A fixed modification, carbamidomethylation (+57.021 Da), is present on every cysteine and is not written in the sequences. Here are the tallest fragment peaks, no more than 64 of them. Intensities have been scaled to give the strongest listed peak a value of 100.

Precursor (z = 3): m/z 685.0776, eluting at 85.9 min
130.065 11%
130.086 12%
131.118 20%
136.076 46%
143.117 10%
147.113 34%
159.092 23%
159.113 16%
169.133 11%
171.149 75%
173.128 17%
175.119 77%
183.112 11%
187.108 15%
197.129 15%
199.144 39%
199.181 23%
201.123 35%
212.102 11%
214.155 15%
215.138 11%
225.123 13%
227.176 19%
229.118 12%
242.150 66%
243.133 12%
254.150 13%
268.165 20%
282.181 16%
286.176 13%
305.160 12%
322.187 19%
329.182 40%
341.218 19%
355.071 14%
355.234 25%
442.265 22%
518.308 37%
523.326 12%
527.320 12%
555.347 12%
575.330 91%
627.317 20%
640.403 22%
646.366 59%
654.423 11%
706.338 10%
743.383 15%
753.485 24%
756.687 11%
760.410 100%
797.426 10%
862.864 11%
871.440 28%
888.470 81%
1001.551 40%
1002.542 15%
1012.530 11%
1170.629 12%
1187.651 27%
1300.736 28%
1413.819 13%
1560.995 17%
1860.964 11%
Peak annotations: 175.12 (y1 +R), 322.19 (y2 +F), 518.31 (y4 +PV), 575.33 (y5 +G), 646.37 (y6 +A), 760.41 (y7 +N), 888.47 (y8 +Q), 1001.55 (y9 +L), 1187.65 (y11 +SV), 1300.74 (y12 +L), 1413.82 (y13 +L), 199.14 (b2 +VV), 286.18 (b3 +S), 527.32 (b5 +LQ), 640.40 (b6 +L), 753.49 (b7 +L), 305.16 (y2-NH3), 743.38 (y7-NH3), 871.44 (y8-NH3), 1170.63 (y11-NH3), 268.17 (b3-H2O), 171.15 (a2), 159.11 (internal VS-CO), 169.13 (internal PV-CO), 173.13 (internal SL-CO), 183.11 (internal SL-H2O), 187.11 (internal VS), 197.13 (internal PV), 199.18 (internal LL-CO), 201.12 (internal SL), 214.16 (internal LQ-CO), 227.18 (internal LL), 242.15 (internal LQ), 254.15 (internal GPV), 329.18 (internal SLQ), 341.22 (internal VLQ), 355.23 (internal LQL), 442.27 (internal SLQL)
Best candidate: VVSLQLLLSVLQNAGPVFR (very strong, 99%)
Mods: none; Calculated mass: 2052.2095 Da; Mass error: +0.7 ppm; Matched intensity: 75%; Protein match: Brefeldin A-inhibited guanine nucleotide-exchange protein 2 (ARFGEF2, Q9Y6D5); Species: Homo sapiens

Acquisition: Taxon: Homo sapiens. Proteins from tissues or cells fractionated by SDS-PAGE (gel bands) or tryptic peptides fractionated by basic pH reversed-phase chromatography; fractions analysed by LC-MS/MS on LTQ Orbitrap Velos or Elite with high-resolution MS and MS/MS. Sample conditions: clinical group: histologically normal; time: fetal; material: heart; extract: SDS-PAGE gel protein fractionation; method: gel fractionation, LTQ Orbitrap Velos; fraction: 06. Digested with trypsin. The technique used to fragment the peptides was HCD.